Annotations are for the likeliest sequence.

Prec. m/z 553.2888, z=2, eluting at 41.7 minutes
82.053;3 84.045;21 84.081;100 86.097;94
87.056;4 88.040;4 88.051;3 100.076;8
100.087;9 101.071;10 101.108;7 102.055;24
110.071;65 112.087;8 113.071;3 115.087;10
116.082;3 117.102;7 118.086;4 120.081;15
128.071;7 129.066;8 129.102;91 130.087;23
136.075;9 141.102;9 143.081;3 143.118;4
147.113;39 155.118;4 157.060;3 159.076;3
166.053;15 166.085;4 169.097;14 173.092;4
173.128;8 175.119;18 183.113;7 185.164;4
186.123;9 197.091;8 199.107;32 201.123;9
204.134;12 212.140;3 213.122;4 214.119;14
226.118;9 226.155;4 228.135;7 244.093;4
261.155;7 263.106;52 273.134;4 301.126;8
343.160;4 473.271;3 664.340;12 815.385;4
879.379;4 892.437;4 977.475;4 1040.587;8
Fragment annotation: 147.113 = y1 +K | 204.134 = y2 +G | 664.340 = y6 | 214.119 = b2 +VN | 343.160 = b3 +E | 129.102 = y1-H2O | 130.087 = y1-NH3 | 197.091 = b2-NH3 | 186.123 = a2 | 84.045 = imm. E-H2O | 84.081 = imm. K-NH3 | 87.056 = imm. N | 101.071 = imm. Q | 101.108 = imm. K | 102.055 = imm. E | 120.081 = imm. F
Possible sequences:
1. VNEVNQFAGK (prob. 90%)
Formula: C48H76N14O16; Precursor error: +6.0 ppm; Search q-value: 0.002; Source protein: Spectrin alpha chain, non-erythrocytic 1 (SPTAN1, A0A674G7G4); Position in protein: 205-214

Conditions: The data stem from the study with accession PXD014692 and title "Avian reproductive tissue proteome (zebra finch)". Organism: Taeniopygia guttata. Proteins were digested with trypsin. Instrument: Q Exactive, HCD.